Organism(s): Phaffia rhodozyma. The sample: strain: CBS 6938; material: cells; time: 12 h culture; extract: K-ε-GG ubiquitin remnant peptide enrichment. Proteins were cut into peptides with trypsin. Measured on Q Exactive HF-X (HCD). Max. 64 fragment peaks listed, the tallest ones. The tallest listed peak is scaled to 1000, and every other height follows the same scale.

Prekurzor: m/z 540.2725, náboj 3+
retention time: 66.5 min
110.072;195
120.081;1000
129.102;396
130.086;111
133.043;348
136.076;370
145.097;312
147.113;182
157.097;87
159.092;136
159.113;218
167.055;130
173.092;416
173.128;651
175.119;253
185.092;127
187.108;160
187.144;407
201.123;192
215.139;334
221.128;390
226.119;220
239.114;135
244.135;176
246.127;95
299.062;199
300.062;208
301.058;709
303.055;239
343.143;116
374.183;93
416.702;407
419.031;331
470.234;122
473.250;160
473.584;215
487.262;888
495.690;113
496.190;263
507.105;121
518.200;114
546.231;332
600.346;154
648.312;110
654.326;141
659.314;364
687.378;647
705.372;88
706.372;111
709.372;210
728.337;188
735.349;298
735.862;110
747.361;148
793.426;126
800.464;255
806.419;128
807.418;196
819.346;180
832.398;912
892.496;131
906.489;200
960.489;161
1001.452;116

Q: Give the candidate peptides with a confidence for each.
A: HTSGYIC[+57.0215]ISLPQSR
Posterior probability: 99%
Close rivals: none

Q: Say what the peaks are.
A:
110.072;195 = imm. H
120.081;1000 = ?
129.102;396 = ?
130.086;111 = ?
133.043;348 = imm. C(cam)
136.076;370 = imm. Y
145.097;312 = ?
147.113;182 = ?
157.097;87 = ?
159.092;136 = ?
159.113;218 = ?
167.055;130 = ?
173.092;416 = ?
173.128;651 = ?
175.119;253 = y1
185.092;127 = ?
187.108;160 = ?
187.144;407 = ?
201.123;192 = ?
215.139;334 = ?
221.128;390 = ?
226.119;220 = ?
239.114;135 = b2
244.135;176 = y4^2+
246.127;95 = ?
299.062;199 = ?
300.062;208 = ?
301.058;709 = ?
303.055;239 = ?
343.143;116 = ?
374.183;93 = ?
416.702;407 = ?
419.031;331 = ?
470.234;122 = y4-NH3
473.250;160 = ?
473.584;215 = ?
487.262;888 = y4
495.690;113 = ?
496.190;263 = ?
507.105;121 = ?
518.200;114 = ?
546.231;332 = b5
600.346;154 = y5
648.312;110 = ?
654.326;141 = ?
659.314;364 = b6
687.378;647 = y6
705.372;88 = ?
706.372;111 = ?
709.372;210 = ?
728.337;188 = ?
735.349;298 = ?
735.862;110 = ?
747.361;148 = ?
793.426;126 = ?
800.464;255 = y7
806.419;128 = ?
807.418;196 = ?
819.346;180 = b7
832.398;912 = ?
892.496;131 = ?
906.489;200 = ?
960.489;161 = y8
1001.452;116 = b9-H2O

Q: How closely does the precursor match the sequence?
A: The calculated m/z is 540.2717, so the error is +1.4 ppm.

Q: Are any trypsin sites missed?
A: No site was missed.

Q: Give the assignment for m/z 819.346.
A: The ion observed at m/z 819.346 is b7. It represents the first 7 residues (HTSGYIC), charge 1+.